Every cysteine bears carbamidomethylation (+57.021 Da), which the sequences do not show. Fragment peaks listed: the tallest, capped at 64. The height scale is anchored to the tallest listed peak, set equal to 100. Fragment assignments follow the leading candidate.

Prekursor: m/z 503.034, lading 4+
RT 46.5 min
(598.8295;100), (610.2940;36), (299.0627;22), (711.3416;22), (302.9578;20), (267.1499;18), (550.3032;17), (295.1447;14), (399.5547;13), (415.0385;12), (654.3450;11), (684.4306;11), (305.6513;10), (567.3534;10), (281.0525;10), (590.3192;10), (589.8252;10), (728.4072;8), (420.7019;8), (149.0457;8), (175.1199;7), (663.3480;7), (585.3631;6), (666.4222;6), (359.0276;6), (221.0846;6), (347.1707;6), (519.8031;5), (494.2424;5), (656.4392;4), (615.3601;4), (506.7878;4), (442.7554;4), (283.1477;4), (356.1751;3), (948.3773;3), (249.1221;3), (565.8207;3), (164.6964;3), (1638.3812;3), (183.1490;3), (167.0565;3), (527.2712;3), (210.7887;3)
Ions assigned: y1 at 175.12 | y7 at 728.41 | y8++ at 442.76 | y9++ at 506.79 | y10++ at 550.30 | y11++ at 598.83 | y11+++ at 399.55 | y12++ at 663.35 | b5 at 585.36 | b6 at 684.43 | y11-H2O++ at 589.83 | y11-NH3++ at 590.32 | y12-H2O++ at 654.35 | b5-H2O at 567.35 | b6-H2O at 666.42 | a6 at 656.44
Proposed peptide: KIEITVEPSQRPGTAINR
Est. probability: 90%
Could also be: none
Modifications: none | Elemental formula: C86H149N27O28 | Theoretical neutral mass: 2008.1065 Da | Intensity explained: 48% | Bonds covered: 8 of 17 | Protein's organism: Homo sapiens | Neutral mass: 2008.107 Da | Order not shown by the fragments: K1-T5, P12-N17

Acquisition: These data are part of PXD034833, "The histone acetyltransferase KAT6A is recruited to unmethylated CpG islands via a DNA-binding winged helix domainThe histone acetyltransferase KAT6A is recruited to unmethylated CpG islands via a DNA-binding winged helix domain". The biological source of the sample is Homo sapiens. Recorded for this sample: strain: HEK293; material: cells; extract: FLAG immunoprecipitation. Digested with trypsin. Note that the data were acquired on Q Exactive HF with HCD fragmentation.